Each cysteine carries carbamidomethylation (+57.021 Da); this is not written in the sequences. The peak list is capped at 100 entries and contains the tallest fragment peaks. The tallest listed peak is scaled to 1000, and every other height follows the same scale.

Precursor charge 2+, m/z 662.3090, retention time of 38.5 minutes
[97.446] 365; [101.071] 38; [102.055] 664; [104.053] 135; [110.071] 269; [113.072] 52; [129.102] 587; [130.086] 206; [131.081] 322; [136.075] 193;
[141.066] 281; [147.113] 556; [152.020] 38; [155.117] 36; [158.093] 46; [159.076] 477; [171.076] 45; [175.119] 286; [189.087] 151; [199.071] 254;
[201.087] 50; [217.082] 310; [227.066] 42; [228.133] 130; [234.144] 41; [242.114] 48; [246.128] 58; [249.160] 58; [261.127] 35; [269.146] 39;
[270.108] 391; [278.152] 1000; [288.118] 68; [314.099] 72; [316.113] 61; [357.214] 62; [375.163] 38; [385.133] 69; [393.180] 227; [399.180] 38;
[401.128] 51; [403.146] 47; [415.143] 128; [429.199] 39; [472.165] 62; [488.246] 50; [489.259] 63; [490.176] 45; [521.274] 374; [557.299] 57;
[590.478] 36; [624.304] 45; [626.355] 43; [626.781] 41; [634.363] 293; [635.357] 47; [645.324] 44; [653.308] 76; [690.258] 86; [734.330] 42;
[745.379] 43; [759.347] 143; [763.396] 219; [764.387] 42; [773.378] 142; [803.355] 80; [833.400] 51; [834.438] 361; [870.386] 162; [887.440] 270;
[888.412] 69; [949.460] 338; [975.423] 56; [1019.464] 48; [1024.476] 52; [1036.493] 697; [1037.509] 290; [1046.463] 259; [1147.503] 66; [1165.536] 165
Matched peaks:
147.113: y1 +K
278.152: y2 +M
393.180: y3 +D
521.274: y4 +K
634.363: y5 +I
763.396: y6 +E
834.438: y7 +A
949.460: y8 +D
1036.493: y9 +S
1165.536: y10 +E
626.781: y11++ +S
159.076: b2 +AS
288.118: b3 +E
490.176: b5 +SD
690.258: b7 +AE
1046.463: b10 +IKD
129.102: y1-H2O
130.086: y1-NH3
261.127: y2-NH3
1019.464: y9-NH3
141.066: b2-H2O
270.108: b3-H2O
472.165: b5-H2O
131.081: a2
653.308: precursor-H2O++
189.087: int. SE-CO
199.071: int. SE-H2O
201.087: int. AE
217.082: int. SE
316.113: int. DAE
357.214: int. IKD
403.146: int. ESDA
429.199: int. DAEI
102.055: E immonium
104.053: M immonium
ID: ASESDAEIKDMK 0.99
Modified residues: none | Formula: C53H90N14O23S | Calculated monoisotopic mass: 1322.6024 Da | Mass error: +0.8 ppm | Share of listed intensity explained: 69% | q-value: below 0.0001 | From protein: Cytospin-B (Specc1, Q5SXY1) | Residues: 651-662 | Taxon: Mus musculus | Neutral mass: 1322.603 Da | Residues whose order the peaks leave open: none

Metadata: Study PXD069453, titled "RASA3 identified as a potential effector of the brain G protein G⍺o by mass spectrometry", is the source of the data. Taxon: Mus musculus. The digesting enzyme was trypsin. The fragmentation method was HCD, and the measurements were made on Q Exactive Plus.